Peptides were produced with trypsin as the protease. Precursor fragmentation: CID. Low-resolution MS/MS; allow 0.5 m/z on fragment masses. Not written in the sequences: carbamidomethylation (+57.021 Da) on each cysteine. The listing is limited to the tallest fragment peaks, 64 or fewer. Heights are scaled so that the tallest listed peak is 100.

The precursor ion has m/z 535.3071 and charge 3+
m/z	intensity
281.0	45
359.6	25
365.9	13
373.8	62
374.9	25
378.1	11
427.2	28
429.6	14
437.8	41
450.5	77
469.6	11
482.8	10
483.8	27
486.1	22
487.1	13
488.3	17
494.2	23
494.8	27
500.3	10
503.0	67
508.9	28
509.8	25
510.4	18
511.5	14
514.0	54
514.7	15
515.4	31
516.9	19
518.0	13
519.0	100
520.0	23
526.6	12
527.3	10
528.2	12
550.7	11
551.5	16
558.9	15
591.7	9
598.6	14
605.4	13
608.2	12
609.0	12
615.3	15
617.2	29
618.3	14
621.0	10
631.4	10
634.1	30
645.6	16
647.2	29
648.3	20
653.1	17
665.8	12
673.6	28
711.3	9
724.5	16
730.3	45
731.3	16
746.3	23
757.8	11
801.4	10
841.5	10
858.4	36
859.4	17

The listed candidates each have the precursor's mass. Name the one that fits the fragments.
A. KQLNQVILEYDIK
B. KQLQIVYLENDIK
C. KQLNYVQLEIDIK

Answer C: KQLNYVQLEIDIK. How many b and y ions does each candidate match? 4 for A, 6 for B and 14 for C.

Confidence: 0.99
Labelled peaks: 617.2 [y5] | 730.3 [y6] | 365.9 [y6++] | 858.4 [y7] | 647.2 [b5] | 746.3 [b6] | 373.8 [b6++] | 437.8 [b7++] | 494.2 [b8++] | 558.9 [b9++] | 615.3 [b10++] | 618.3 [y5 isotope] | 731.3 [y6 isotope] | 859.4 [y7 isotope]